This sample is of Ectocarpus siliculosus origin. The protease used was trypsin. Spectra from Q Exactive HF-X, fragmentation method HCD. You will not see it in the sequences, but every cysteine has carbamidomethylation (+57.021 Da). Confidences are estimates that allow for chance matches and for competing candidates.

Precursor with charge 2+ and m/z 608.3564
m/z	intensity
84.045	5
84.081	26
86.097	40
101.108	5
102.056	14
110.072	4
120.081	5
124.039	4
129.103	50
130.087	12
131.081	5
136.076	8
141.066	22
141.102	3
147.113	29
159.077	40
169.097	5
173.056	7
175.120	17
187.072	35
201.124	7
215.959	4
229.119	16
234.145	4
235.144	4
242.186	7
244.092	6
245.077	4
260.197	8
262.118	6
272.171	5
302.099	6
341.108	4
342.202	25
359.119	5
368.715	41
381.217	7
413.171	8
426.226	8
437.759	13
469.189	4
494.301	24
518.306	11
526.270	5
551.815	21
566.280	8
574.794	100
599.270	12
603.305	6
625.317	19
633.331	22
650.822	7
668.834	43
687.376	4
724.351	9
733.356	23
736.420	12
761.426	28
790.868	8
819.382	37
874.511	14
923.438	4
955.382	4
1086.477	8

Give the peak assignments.
86.097 (imm(L/I)), 761.426 (y6), 84.081 (imm(K-NH3)), 342.202 (b3), 494.301 (y8 2+), 633.331 (y5), 551.815 (y9 2+), 175.120 (y1), 229.119 (b2), 874.511 (y7), 437.759 (y7 2+), 518.306 (y4), 381.217 (y6 2+), 201.124 (a2), 84.045 (imm(Q-NH3)), 101.108 (imm(K))

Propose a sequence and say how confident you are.
IDILKDSQKR - confident, 99%

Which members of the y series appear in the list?
y1, y4, y5, y6, y7, y8 and y9.